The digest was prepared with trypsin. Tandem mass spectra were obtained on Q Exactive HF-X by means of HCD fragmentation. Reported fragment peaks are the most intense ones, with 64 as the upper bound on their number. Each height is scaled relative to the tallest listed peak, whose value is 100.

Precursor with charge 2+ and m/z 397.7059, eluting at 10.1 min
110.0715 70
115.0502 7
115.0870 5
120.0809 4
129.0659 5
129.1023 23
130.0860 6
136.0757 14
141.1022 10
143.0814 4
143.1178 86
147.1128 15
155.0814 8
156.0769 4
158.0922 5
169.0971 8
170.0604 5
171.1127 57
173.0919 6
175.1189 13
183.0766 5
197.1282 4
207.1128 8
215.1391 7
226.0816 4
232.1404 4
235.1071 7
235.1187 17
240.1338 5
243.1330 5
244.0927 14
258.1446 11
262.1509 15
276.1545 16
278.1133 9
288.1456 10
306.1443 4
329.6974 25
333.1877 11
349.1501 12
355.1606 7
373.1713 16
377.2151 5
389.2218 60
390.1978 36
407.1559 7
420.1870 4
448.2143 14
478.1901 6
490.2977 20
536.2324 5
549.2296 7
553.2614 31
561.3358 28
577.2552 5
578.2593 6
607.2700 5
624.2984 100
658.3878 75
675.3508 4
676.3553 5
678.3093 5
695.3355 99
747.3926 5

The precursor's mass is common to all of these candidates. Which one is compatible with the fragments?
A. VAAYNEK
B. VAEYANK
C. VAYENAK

Select A (VAAYNEK).

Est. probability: 99%
Ions assigned: 115.0870 (int AA-28), 129.1023 (y1-18), 130.0860 (y1-17), 136.0757 (imm. Y), 143.0814 (int AA), 143.1178 (a2), 147.1128 (y1), 171.1127 (b2), 207.1128 (int AY-28), 226.0816 (int NE-18), 235.1071 (int AY), 244.0927 (int NE), 258.1446 (y2-18), 276.1545 (y2), 278.1133 (int YN), 306.1443 (int AAY), 349.1501 (int AYN), 373.1713 (y3-17), 390.1978 (y3), 407.1559 (int YNE), 420.1870 (int AAYN), 478.1901 (int AYNE), 536.2324 (y4-17), 553.2614 (y4), 607.2700 (y5-17), 624.2984 (y5), 678.3093 (y6-17), 695.3355 (y6)
Probably co-isolated: HPALTTR, 2+, precursor 398.23. Ions: 175.1189 (y1), 235.1187 (b2), 377.2151 (y3), 490.2977 (y4), 561.3358 (y5), 658.3878 (y6)